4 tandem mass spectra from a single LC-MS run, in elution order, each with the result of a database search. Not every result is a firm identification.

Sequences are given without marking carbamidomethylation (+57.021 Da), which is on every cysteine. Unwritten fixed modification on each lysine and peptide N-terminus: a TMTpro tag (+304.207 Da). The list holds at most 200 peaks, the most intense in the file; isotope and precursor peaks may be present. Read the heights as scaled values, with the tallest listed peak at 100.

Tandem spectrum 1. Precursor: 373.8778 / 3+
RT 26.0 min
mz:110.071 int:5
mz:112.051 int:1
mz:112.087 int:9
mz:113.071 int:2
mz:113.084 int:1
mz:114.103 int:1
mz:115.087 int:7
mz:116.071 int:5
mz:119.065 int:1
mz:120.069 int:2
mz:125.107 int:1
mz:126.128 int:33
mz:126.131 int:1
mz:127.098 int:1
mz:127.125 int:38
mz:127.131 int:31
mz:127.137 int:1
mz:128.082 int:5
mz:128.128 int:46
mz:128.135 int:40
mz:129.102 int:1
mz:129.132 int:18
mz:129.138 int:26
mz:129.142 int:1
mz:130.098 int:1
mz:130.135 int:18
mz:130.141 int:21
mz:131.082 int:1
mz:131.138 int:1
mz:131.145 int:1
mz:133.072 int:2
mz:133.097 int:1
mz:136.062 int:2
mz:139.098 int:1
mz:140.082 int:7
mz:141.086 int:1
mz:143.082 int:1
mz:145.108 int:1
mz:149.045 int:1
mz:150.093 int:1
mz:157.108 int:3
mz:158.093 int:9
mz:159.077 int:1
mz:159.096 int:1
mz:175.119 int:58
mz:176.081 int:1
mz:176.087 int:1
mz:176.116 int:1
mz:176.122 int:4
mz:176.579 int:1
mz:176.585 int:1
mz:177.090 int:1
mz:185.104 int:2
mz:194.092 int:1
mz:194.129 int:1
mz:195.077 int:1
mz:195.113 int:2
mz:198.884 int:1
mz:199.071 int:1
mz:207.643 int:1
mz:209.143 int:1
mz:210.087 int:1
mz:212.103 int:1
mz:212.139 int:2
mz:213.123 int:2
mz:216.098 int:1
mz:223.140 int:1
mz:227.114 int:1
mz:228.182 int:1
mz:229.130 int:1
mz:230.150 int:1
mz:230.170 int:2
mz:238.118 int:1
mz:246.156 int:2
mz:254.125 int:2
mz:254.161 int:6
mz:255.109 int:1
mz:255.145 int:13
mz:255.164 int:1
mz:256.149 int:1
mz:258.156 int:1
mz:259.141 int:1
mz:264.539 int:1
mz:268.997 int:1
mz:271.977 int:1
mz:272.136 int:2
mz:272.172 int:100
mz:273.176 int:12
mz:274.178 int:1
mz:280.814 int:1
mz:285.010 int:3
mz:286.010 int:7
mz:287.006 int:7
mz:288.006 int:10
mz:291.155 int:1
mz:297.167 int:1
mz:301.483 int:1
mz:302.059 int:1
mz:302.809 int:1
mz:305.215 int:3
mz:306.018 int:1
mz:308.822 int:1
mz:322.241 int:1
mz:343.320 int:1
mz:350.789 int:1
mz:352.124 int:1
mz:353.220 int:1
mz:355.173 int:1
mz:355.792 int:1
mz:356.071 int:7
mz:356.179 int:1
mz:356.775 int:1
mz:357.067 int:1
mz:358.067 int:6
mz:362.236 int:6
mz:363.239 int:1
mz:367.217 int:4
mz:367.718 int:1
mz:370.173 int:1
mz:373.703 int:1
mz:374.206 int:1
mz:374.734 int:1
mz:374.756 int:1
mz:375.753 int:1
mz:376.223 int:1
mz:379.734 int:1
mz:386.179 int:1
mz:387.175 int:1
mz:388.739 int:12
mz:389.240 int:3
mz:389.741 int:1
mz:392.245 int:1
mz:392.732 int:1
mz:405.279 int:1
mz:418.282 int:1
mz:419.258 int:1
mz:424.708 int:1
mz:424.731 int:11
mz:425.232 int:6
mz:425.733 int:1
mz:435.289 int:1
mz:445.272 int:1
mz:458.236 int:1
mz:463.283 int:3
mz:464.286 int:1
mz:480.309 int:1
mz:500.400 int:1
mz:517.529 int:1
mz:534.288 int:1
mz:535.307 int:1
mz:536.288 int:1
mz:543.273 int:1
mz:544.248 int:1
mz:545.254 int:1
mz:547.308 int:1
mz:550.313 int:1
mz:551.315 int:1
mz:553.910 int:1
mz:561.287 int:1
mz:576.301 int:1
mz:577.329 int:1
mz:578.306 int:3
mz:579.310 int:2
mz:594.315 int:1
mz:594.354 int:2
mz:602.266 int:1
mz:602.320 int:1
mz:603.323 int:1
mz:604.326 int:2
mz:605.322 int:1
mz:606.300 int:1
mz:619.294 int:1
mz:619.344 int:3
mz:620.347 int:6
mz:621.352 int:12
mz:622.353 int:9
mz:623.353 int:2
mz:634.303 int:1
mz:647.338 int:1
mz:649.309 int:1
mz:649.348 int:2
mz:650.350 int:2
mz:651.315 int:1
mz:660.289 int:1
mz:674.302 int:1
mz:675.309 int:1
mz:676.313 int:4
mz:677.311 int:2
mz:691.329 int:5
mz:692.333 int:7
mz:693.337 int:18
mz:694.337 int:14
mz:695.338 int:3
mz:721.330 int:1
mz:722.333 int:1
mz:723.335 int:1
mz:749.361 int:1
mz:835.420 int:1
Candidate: GTNRDPR (85%)
Peak labels:
112.087  immonium R-NH3
126.128  tag reporter
126.131  tag reporter
127.125  tag reporter
127.131  tag reporter
127.137  tag reporter
128.128  tag reporter
128.135  tag reporter
129.132  tag reporter
129.138  tag reporter
129.142  tag reporter
130.135  tag reporter
130.141  tag reporter
131.138  tag reporter
131.145  tag reporter
157.108  y1-H2O
158.093  y1-NH3
159.096  y1-NH3 isotope
175.119  y1
216.098  internal-TN
254.161  y2-H2O
255.145  y2-NH3
255.164  y2-H2O isotope
256.149  y2-NH3 isotope
272.136  internal-RD
272.172  y2
273.176  y2 isotope
274.178  y2 2nd isotope
305.215  cleaved tag
362.236  b1
363.239  b1 isotope
367.217  b4 2+
367.718  b4 2+ isotope
370.173  y3-NH3
386.179  internal-NRD
424.731  b5 2+
425.232  b5 2+ isotope
425.733  b5 2+ 2nd isotope
435.289  a2
445.272  b2-H2O
463.283  b2
464.286  b2 isotope
577.329  b3

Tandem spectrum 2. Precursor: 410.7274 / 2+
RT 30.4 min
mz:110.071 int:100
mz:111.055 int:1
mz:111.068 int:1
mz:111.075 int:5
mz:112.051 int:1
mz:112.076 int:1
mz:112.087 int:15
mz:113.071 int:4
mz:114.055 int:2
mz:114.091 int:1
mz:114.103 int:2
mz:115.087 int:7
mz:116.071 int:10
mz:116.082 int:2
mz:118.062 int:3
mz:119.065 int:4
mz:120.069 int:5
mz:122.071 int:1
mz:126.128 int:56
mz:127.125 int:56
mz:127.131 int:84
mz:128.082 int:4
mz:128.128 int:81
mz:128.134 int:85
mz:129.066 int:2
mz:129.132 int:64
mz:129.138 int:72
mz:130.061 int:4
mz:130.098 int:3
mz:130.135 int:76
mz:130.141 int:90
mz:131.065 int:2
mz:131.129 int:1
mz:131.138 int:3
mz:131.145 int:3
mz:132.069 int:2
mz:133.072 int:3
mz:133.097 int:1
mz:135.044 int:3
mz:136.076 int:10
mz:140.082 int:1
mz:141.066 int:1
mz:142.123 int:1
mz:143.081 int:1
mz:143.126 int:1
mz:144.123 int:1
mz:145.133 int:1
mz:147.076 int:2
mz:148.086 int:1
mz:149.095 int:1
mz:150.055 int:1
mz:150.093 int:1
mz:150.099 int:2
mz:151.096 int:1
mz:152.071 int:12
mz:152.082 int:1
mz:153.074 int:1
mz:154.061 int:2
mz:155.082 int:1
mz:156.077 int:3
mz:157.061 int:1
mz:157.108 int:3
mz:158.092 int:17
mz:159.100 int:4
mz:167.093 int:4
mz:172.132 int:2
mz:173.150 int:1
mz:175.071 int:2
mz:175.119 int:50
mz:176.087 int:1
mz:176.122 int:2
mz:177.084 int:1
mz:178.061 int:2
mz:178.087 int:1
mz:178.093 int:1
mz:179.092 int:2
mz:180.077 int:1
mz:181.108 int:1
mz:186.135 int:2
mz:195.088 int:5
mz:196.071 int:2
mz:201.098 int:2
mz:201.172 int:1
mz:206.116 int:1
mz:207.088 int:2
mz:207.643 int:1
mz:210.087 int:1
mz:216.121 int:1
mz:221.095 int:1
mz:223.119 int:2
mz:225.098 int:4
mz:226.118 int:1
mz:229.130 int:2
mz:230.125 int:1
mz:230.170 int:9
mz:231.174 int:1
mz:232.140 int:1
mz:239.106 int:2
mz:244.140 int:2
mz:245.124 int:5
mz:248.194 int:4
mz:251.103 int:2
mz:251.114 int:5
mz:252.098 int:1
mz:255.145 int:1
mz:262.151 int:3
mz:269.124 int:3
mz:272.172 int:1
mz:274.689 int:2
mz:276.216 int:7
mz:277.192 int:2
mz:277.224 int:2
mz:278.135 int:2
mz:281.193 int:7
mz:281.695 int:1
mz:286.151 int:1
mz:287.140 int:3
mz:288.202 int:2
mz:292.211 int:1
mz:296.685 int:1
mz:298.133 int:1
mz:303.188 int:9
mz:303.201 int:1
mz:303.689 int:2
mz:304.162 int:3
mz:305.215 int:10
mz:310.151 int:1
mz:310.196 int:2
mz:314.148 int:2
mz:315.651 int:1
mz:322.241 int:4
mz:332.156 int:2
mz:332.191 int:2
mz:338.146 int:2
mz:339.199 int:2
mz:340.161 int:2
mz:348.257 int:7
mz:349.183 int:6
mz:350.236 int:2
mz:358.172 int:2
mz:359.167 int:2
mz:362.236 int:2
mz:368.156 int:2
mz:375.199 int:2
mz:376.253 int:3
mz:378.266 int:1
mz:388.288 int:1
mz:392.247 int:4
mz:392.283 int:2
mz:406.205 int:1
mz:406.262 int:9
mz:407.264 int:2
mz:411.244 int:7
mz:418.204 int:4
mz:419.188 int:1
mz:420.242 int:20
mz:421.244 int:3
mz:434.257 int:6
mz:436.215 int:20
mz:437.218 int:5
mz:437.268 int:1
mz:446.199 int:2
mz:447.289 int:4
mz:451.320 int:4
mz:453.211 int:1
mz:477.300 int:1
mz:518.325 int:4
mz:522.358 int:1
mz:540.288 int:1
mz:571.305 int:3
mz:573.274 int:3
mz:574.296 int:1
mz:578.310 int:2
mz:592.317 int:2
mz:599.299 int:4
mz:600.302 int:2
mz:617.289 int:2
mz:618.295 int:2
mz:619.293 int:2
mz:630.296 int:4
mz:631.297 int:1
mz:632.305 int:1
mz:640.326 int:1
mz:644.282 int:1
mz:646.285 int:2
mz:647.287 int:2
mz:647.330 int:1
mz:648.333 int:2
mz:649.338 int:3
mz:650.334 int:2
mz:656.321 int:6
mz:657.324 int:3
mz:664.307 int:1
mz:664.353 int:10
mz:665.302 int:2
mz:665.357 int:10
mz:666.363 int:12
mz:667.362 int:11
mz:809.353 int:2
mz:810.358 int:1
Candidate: unassigned

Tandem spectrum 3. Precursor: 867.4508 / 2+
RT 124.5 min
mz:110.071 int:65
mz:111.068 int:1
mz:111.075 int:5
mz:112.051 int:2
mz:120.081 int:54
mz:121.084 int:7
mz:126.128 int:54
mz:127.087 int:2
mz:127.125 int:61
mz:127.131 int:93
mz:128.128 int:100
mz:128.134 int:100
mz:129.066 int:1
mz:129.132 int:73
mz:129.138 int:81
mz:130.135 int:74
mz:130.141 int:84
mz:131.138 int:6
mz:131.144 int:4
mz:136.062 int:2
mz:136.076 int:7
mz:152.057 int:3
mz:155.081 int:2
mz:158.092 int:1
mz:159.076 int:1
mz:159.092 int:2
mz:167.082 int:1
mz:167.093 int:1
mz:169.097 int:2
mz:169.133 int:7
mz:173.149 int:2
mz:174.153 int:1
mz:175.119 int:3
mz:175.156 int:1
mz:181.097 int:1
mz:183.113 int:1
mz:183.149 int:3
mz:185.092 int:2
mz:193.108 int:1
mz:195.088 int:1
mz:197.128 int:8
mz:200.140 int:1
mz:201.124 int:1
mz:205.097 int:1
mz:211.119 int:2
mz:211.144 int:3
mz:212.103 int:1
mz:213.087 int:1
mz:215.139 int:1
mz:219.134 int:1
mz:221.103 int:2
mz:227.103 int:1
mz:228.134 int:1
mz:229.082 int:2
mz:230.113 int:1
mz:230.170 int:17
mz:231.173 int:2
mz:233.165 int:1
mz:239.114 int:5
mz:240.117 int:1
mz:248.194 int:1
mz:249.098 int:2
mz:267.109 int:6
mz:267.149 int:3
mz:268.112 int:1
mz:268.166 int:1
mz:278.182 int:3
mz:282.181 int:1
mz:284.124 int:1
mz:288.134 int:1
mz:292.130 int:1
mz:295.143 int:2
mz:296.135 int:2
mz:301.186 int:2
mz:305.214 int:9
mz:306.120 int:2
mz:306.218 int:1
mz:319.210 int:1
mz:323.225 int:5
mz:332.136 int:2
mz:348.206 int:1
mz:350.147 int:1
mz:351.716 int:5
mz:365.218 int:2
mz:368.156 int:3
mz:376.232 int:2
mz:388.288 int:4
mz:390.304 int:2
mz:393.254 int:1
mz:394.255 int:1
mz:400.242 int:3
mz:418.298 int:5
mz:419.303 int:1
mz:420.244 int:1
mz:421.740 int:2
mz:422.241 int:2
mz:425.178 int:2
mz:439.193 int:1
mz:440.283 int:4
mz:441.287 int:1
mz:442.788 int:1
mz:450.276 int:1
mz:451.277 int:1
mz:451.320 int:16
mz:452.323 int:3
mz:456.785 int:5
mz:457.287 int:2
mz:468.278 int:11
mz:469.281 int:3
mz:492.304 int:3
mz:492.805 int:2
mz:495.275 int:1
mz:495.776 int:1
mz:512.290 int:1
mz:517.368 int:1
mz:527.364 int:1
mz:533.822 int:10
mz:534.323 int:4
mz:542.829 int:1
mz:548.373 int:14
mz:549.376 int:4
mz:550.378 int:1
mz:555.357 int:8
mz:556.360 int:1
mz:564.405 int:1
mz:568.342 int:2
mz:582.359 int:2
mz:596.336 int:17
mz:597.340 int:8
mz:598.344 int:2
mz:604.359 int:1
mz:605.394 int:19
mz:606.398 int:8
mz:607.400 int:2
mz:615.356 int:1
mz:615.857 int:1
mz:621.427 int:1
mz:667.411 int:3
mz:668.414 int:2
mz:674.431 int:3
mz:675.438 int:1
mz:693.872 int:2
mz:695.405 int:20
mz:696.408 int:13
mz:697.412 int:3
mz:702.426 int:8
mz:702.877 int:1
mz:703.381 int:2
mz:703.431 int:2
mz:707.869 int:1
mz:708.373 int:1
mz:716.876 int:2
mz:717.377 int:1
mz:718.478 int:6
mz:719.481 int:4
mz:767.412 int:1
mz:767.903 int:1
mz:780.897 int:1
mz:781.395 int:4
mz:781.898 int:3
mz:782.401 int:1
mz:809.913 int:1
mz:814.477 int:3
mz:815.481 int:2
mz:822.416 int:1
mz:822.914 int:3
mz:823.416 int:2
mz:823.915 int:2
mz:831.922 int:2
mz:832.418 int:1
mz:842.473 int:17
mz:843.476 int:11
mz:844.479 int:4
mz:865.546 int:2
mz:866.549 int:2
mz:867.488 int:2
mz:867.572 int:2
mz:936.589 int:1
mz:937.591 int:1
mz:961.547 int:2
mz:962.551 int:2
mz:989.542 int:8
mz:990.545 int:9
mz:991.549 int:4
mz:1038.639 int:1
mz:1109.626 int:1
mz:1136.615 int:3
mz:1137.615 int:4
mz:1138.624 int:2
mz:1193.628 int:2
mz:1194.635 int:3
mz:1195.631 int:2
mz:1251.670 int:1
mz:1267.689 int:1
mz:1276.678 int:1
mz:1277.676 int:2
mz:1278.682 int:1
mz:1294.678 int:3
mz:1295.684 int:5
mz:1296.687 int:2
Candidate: no peptide assigned
Part of the spectrum fits: YQVFFFGTHETAFLGPK (3+, m/z 866.47): y1 451.320, y2 548.373, b2 596.336, y3 605.394, b3 695.405, y4 718.478, b4 842.473, y5 865.546, y6 936.589, b5 989.542, b6 1136.615, b7 1193.628, b8 1294.678

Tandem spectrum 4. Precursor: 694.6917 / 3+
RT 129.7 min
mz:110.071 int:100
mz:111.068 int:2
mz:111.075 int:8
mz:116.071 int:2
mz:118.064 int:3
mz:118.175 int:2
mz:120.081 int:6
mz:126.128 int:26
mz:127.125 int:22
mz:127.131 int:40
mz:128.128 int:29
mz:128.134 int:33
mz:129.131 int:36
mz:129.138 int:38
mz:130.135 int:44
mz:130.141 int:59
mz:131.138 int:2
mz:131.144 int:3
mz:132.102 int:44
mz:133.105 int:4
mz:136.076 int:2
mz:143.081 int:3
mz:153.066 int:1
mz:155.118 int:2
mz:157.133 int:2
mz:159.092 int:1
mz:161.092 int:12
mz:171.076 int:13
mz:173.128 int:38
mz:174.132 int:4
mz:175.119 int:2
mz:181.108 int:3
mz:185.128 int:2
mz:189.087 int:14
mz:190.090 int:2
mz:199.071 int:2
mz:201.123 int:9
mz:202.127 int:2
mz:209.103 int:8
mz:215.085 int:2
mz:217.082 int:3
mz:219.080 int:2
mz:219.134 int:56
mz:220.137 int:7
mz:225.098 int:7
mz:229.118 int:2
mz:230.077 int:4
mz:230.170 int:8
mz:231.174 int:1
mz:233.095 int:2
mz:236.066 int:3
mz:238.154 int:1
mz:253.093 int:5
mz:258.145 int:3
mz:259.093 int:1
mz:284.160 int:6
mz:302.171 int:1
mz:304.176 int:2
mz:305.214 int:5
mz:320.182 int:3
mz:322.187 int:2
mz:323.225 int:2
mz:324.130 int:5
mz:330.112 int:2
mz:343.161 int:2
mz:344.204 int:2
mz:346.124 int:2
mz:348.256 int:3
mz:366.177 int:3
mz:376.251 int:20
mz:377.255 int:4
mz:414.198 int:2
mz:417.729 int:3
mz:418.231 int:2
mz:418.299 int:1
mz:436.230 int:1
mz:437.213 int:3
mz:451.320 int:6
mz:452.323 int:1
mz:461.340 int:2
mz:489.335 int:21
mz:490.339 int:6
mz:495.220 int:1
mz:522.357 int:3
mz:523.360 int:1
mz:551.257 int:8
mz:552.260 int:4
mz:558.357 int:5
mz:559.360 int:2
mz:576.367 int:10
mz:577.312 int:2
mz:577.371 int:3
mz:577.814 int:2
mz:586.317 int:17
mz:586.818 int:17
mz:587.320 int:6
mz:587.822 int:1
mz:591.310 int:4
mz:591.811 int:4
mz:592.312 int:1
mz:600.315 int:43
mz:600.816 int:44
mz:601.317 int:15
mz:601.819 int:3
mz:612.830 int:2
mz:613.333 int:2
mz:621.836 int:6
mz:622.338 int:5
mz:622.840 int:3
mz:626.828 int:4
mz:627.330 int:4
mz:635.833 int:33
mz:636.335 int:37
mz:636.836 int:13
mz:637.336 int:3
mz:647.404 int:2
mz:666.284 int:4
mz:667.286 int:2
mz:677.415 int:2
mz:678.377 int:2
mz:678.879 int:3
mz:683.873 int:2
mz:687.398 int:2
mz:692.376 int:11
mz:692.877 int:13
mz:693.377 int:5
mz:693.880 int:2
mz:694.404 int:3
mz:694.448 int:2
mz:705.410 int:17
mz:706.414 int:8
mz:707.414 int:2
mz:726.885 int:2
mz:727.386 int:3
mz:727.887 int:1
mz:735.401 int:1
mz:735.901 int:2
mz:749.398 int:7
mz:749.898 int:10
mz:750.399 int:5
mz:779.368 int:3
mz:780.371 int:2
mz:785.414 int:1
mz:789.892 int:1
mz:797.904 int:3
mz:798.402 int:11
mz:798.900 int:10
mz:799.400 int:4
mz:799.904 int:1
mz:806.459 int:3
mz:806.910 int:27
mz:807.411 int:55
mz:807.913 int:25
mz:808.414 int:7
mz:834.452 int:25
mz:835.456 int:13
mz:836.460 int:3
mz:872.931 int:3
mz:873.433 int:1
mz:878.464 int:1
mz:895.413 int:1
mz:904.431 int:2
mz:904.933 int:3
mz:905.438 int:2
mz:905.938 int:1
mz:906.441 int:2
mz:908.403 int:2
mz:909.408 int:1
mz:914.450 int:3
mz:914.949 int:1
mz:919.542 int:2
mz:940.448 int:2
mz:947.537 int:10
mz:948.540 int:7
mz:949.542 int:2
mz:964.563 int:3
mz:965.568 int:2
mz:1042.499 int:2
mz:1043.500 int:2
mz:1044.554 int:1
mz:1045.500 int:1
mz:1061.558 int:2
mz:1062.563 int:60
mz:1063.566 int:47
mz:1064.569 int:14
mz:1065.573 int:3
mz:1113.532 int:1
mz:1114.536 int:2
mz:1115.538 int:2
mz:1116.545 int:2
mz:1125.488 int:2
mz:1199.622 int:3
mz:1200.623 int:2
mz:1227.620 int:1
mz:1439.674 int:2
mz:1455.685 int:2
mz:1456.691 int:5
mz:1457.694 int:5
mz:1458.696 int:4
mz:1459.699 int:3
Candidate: unknown
Part of the spectrum fits: AISEELDHALNDM(ox)TSI (3+, m/z 693.68): y1 132.102, y2 219.134, y3 320.182, b2 489.335, b3 576.367, b4 705.410, b5 834.452, b6 947.537, b7 1062.563, b8 1199.622

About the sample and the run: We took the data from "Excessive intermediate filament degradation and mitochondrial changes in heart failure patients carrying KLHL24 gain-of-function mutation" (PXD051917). Sampled organism(s): Homo sapiens. Cardiomyocytes were lysed in SDS, reduced, alkylated, digested with trypsin, labelled with TMTpro, pooled and split into 20 high-pH fractions. FFPE heart tissue was digested label-free. Both were run on nanoLC C18 with Orbitrap Exploris 480 DDA. Proteins were cut into peptides with trypsin. Instrument: Orbitrap Exploris 480; fragmentation: HCD.